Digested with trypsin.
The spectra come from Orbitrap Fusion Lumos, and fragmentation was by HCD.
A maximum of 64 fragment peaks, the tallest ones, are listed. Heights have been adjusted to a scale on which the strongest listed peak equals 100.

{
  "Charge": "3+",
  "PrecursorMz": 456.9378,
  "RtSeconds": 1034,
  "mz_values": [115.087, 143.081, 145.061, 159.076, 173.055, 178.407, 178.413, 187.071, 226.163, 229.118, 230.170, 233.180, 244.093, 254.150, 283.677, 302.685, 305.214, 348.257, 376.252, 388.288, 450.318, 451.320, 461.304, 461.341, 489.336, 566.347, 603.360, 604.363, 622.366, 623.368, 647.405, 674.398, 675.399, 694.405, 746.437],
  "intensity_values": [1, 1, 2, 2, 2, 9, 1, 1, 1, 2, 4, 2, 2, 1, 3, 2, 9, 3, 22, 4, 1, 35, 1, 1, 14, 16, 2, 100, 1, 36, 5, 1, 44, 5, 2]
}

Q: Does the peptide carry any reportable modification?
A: Yes, it is modified: a TMTpro tag on the N-terminus and a TMTpro tag on K8.

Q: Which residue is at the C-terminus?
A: K, that is, lysine.

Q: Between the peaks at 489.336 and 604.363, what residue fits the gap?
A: The separation is 115.027, consistent with aspartate (D) at residue mass 115.027.

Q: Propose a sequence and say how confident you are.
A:
- [+304.2071]-ALDAAGDK[+304.2071]	0.99

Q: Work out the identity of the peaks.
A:
604.363 → b3+
675.399 → b4+
623.368 → y3+
451.320 → y1+
376.252 → b1+
566.347 → y2+
489.336 → b2+
305.214 → intact tag
647.405 → a4+
694.405 → y4+
283.677 → y2++
348.257 → a1+
746.437 → b5+
244.093 → int AGD
173.055 → int GD
229.118 → int LD
145.061 → int GD-CO
159.076 → int DA-CO
115.087 → int AA-CO
226.163 → y1++
187.071 → int DA
143.081 → int AA
461.341 → a2+